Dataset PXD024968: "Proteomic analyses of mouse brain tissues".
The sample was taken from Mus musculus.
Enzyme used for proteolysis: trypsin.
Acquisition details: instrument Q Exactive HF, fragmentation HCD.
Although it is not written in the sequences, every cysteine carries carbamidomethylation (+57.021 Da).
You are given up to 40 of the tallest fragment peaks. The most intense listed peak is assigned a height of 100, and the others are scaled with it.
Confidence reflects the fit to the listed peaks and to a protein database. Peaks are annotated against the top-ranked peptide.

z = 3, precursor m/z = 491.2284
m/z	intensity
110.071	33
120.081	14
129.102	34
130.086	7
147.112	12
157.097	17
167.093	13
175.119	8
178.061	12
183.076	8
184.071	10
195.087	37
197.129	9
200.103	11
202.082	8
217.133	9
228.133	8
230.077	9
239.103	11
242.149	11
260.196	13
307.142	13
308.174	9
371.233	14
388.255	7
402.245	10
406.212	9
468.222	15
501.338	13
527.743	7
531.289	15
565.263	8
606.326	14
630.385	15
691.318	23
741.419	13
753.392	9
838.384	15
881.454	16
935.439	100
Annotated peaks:
| m/z | ion |
|---|---|
| 175.12 | y1 |
| 402.25 | y3 |
| 531.29 | y4 |
| 691.32 | y5 |
| 838.38 | y6 |
| 935.44 | y7 |
| 468.22 | y7²⁺ |
| 565.26 | y9²⁺ |
| 230.08 | b2 |
| 527.74 | y8-H2O²⁺ |
| 202.08 | a2 |
| 167.09 | int. GH-CO |
| 195.09 | int. GH |
| 308.17 | int. LGH |
| 110.07 | immonium H |
| 120.08 | immonium F |
Proposed peptide: NDLGHPFCENLR (prob. 99%)
Modifications: only the fixed ones | Formula: C62H94N20O20S | Precursor mass error: -2.7 ppm | Intensity explained: 52% | Protein: Glycogen debranching enzyme (Agl, F8VPN4) | Protein positions: 950-961 | Neutral mass: 1470.663 Da
Likely co-fragmented peptide: VGAFTVVCK, charge 2, m/z 490.76; its peaks: y1 147.11, b2 157.10, b3 228.13, y2 307.14, y3 406.21, y5 606.33, y6 753.39, y8 881.45